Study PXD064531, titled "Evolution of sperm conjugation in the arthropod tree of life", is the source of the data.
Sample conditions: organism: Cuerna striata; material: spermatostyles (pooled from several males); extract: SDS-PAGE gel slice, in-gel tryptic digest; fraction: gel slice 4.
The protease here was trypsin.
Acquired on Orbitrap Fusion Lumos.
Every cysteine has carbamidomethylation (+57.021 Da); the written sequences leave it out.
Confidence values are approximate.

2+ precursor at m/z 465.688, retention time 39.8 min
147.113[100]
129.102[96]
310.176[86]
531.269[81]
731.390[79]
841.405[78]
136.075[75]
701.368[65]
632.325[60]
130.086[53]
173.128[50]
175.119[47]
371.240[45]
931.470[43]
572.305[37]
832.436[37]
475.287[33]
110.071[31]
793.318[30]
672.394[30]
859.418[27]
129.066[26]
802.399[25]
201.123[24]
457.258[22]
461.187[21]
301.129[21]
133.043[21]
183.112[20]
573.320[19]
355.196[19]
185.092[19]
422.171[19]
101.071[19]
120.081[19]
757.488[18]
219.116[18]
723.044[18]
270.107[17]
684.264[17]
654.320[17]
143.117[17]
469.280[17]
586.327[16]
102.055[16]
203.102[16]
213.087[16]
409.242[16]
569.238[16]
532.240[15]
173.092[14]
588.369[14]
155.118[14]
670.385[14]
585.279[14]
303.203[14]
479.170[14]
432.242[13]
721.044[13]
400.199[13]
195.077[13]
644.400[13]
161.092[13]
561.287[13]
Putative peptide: M[Oxidation]VDFCDK
Match confidence: highly likely
Also possible: nothing close
Modified residues: oxidation on M1
Theoretical neutral mass: 929.3623 Da
Explained intensity: 20%
Backbone bonds with an ion: 4 of 6
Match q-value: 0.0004
Protein: Uncharacterized protein (g.24719, A0A1B6F3W6)
Residues: 73-79
Residues the ladder does not order: M1-V2, C5-D6
Fragment ions: imm F = 120.081, y1-H2O = 129.102, y1-NH3 = 130.086, imm C(cam) = 133.043, y1 = 147.113, b2-CH4SO = 183.112, a2 = 219.116, y3 = 422.171, y4 = 569.238, y5 = 684.264
Probably co-isolated: AGTEYVYK (2+, m/z 465.73): b2 = 129.066, y2 = 310.176, y3 = 409.242, y4 = 572.305, y6 = 802.399, y7 = 859.418